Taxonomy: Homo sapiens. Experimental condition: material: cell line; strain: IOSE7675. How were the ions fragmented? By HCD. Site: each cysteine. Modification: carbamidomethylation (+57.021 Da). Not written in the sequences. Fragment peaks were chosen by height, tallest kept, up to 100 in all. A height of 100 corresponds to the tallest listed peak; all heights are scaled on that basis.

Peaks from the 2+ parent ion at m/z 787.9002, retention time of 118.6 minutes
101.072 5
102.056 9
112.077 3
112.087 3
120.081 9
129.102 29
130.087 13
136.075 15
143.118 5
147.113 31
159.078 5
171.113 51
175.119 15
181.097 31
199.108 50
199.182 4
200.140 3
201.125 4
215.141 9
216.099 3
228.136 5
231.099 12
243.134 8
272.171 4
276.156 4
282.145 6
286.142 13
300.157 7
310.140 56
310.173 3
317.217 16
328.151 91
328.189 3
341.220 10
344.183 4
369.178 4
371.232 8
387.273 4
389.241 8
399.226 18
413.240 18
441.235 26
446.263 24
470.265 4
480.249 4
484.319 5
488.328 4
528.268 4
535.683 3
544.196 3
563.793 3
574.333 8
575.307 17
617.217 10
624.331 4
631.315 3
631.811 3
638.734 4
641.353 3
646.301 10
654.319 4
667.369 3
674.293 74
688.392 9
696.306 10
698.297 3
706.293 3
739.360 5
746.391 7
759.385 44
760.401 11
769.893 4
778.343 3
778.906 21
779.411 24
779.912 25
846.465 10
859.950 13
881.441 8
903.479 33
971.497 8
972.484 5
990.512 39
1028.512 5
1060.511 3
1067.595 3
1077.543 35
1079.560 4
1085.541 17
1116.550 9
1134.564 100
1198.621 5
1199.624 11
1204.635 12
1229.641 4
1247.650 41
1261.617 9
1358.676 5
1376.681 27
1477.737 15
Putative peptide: PTELGSSGSALEEGIK (0.99)
PTMs: none | Elemental formula: C66H111N17O27 | Precursor mass error: +1.5 ppm | Taxon: Homo sapiens | Order not shown by the fragments: S9-A10, G14-I15
Peak identities:
m/z 102.06: immonium E
m/z 129.10: y1-H2O
m/z 130.09: y1-NH3
m/z 147.11: y1
m/z 159.08: internal SA
m/z 171.11: a2
m/z 181.10: b2-H2O
m/z 199.11: b2
m/z 215.14: internal EL-CO
m/z 216.10: internal GSA
m/z 231.10: internal TE
m/z 243.13: internal EL
m/z 300.16: a3
m/z 310.14: b3-H2O
m/z 317.22: y3
m/z 328.15: b3
m/z 344.18: internal TEL
m/z 413.24: a4
m/z 441.24: b4
m/z 446.26: y4
m/z 480.25: b5-H2O
m/z 575.31: y5
m/z 624.33: y13²⁺
m/z 654.32: b7-H2O
m/z 688.39: y6
m/z 778.91: p-H2O²⁺
m/z 779.41: p-H2O²⁺ 13C
m/z 779.91: p-H2O²⁺ 13C2
m/z 846.47: y8
m/z 903.48: y9
m/z 990.51: y10
m/z 1060.51: y11-NH3
m/z 1077.54: y11
m/z 1116.55: y12-H2O
m/z 1134.56: y12
m/z 1229.64: y13-H2O
m/z 1247.65: y13
m/z 1358.68: y14-H2O
m/z 1376.68: y14
m/z 1477.74: y15